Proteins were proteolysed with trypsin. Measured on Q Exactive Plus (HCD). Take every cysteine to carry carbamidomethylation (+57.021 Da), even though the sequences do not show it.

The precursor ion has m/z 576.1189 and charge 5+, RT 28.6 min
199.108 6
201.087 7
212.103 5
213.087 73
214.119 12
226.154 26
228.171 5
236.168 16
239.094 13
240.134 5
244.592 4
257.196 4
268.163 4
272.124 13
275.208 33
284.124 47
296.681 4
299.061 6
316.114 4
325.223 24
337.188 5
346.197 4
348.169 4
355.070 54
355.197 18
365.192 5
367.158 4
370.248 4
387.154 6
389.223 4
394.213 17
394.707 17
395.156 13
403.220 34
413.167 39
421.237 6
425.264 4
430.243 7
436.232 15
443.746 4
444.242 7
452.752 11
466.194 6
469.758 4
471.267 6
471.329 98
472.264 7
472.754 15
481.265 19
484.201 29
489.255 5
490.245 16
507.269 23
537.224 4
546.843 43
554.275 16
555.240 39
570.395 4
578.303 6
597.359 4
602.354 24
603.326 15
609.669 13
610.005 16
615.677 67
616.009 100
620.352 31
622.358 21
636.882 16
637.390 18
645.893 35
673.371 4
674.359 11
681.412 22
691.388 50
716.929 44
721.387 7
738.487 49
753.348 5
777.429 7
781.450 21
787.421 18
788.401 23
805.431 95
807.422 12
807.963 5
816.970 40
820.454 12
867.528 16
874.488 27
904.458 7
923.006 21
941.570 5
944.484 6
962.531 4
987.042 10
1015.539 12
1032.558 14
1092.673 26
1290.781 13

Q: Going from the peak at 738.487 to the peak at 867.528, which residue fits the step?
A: Subtraction gives 129.041, which matches the residue mass of glutamate (E) (129.043).

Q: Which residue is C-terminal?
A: K, that is, lysine.

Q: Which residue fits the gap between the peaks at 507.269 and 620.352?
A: Here the gap is 113.083, a match for leucine or isoleucine (L/I) with its residue mass of 113.084.

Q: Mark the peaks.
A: 275.208 is y2+ | 471.329 is y4+ | 236.168 is y4++ | 570.395 is y5+ | 738.487 is y7+ | 867.528 is y8+ | 1092.673 is y10+ | 546.843 is y10++ | 597.359 is y11++ | 1290.781 is y12+ | 645.893 is y12++ | 681.412 is y13++ | 716.929 is y14++ | 781.450 is y15++ | 816.970 is y16++ | 874.488 is y17++ | 923.006 is y18++ | 615.677 is y18+++ | 987.042 is y20++ | 365.192 is b3+ | 436.232 is b4+ | 507.269 is b5+ | 620.352 is b6+ | 691.388 is b7+ | 346.197 is b7++ | 805.431 is b8+ | 403.220 is b8++ | 452.752 is b9++ | 481.265 is b10++ | 1032.558 is b11+ | 257.196 is y2-H2O+ | 425.264 is y8-H2O++ | 636.882 is y12-H2O++ | 807.963 is y16-H2O++ | 348.169 is b3-NH3+ | 489.255 is b5-H2O+ | 490.245 is b5-NH3+ | 603.326 is b6-NH3+ | 673.371 is b7-H2O+ | 674.359 is b7-NH3+ | 337.188 is b7-H2O++ | 787.421 is b8-H2O+ | 788.401 is b8-NH3+ | 394.213 is b8-H2O++ | 394.707 is b8-NH3++ | 443.746 is b9-H2O++ | 444.242 is b9-NH3++ | 944.484 is b10-NH3+ | 472.264 is b10-H2O++ | 472.754 is b10-NH3++ | 1015.539 is b11-NH3+ | 199.108 is PT internal | 201.087 is AE internal | 213.087 is PD internal | 214.119 is NV internal | 226.154 is PK internal | 228.171 is VK internal | 240.134 is AAP internal | 268.163 is PAV internal | 272.124 is AEA internal | 284.124 is APD internal | 316.114 is DAE internal | 325.223 is PVK internal | 355.197 is PKE internal | 387.154 is DAEA internal | 413.167 is PDAE internal | 484.201 is PDAEA internal | 555.240 is PDAEAA internal | 622.358 is PKEPAV internal | 616.009 is y18+++ M+1

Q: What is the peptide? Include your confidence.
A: QVHAALANVGAPDAEAAPTPKEPAVPVKK (firm)

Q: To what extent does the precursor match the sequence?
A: Calculated m/z: 576.1184; error: +0.9 ppm.